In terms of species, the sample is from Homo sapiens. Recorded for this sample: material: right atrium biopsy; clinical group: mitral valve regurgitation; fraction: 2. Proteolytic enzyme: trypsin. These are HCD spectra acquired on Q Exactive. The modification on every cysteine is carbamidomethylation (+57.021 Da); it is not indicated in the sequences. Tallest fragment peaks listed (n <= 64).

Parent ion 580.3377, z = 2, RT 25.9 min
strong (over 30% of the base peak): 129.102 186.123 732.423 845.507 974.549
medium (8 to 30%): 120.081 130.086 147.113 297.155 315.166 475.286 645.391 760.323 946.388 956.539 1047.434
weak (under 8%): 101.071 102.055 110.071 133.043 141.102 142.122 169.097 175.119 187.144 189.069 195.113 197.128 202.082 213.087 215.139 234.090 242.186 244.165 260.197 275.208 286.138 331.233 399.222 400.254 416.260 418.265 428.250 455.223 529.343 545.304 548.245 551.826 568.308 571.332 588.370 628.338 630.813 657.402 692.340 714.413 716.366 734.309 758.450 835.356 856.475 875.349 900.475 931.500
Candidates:
1. GKELSGLGSALK (prob. 99%)
PTMs: none
Elemental formula: C50H90N14O17
Intensity explained: 68%
Cleavages seen: 11 of 11
From protein: Very long-chain specific acyl-CoA dehydrogenase, mitochondrial (ACADVL, P49748)
Protein positions: 481-492
Species: Homo sapiens
Residues the ladder does not order: none
Identified fragments:
- y1-H2O, 129.102
- y10, 974.549
- y8, 732.423
- y9, 845.507
- b2, 186.123
- b3, 315.166
- y7, 645.391
- y1, 147.113
- b3-H2O, 297.155
- y5, 475.286
- y1-NH3, 130.086
- y10-H2O, 956.539
- b4, 428.250
- b2-NH3, 169.097
- y2, 260.197
- b10, 900.475
- y4-H2O, 400.254
- y3, 331.233
- y4, 418.265
- imm. E, 102.055
- y2-H2O, 242.186
- y6, 588.370
- y11++, 551.826
- parent-H2O++, 571.332
- y8-H2O, 714.413